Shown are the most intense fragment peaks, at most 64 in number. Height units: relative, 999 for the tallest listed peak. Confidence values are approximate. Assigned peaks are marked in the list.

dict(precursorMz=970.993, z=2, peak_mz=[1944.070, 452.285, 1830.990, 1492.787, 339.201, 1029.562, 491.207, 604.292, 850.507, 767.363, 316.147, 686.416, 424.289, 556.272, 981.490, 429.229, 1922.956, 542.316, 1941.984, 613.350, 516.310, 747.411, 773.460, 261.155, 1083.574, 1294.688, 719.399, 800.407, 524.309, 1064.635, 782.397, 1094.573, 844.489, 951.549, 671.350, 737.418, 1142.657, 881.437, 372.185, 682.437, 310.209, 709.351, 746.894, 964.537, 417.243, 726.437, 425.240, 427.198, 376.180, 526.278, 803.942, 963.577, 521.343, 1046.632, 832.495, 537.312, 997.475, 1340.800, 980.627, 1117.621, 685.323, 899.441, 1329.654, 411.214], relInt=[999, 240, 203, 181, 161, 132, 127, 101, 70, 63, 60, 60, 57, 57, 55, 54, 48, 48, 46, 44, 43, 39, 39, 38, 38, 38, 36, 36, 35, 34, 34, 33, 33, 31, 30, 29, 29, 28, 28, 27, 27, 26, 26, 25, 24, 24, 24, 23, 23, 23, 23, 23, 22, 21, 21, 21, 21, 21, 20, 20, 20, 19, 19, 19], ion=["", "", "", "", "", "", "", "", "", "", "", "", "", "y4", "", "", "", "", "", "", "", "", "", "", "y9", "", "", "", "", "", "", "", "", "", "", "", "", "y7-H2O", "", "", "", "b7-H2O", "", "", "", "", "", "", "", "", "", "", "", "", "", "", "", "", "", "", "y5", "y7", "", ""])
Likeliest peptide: LIGAEENMALLTEFFDK
How sure: 0.90
Mods: none
Theoretical neutral mass: 1939.9601 Da
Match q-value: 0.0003
Protein's organism: Mus musculus
Residues whose order the peaks leave open: L1-M8, A9-L10, L11-T12, F14-K17

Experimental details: Species: Mus musculus. Recorded for this sample: material: sperm from caudal epididymis; time: 8 weeks old; multiplexed genotypes: Tmem232 knockout and wild type. Enzyme used for proteolysis: trypsin. For these measurements the instrument was timsTOF Pro. Processing: isotope clusters collapsed and converted to charge 1; other peaks left as measured.